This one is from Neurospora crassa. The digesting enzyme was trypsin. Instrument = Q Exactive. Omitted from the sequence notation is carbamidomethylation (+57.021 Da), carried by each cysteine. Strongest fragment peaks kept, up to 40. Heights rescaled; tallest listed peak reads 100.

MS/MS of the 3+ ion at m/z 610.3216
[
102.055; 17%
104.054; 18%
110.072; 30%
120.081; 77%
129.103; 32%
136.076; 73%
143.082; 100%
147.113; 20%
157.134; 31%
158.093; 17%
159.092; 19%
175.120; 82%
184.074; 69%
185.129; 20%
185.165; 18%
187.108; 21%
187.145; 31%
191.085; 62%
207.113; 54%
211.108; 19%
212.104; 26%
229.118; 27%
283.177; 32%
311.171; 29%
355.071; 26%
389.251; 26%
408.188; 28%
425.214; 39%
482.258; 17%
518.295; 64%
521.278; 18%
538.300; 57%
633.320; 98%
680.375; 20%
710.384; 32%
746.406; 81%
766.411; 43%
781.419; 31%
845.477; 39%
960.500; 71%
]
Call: SMPGGVNLLDVIDETIR
Reliability: good, 90%
Molecular formula: C78H133N21O27S; Monoisotopic mass: 1827.9400 Da; Error: +1.6 ppm; Explained intensity: 45%; Cleavages seen: 7 of 16; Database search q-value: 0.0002; Protein match: UBX domain-containing protein 7 (NCU00771, Q7SFV8); Protein positions: 533-549; Taxon: Neurospora crassa; Neutral mass: 1827.943 Da; Order taken from the database: S1-L9, T15-I16
Peak annotations:
[
102.055; 17% "immonium E"
104.054; 18% "immonium M"
110.072; 30% "none"
120.081; 77% "none"
129.103; 32% "none"
136.076; 73% "none"
143.082; 100% "none"
147.113; 20% "none"
157.134; 31% "none"
158.093; 17% "y1-17"
159.092; 19% "none"
175.120; 82% "y1"
184.074; 69% "none"
185.129; 20% "none"
185.165; 18% "none"
187.108; 21% "none"
187.145; 31% "none"
191.085; 62% "a2"
207.113; 54% "none"
211.108; 19% "none"
212.104; 26% "int PGG"
229.118; 27% "none"
283.177; 32% "none"
311.171; 29% "int PGGV"
355.071; 26% "none"
389.251; 26% "y3"
408.188; 28% "none"
425.214; 39% "int PGGVN"
482.258; 17% "none"
518.295; 64% "y4"
521.278; 18% "none"
538.300; 57% "int PGGVNL"
633.320; 98% "y5"
680.375; 20% "none"
710.384; 32% "none"
746.406; 81% "y6"
766.411; 43% "none"
781.419; 31% "none"
845.477; 39% "y7"
960.500; 71% "y8"
]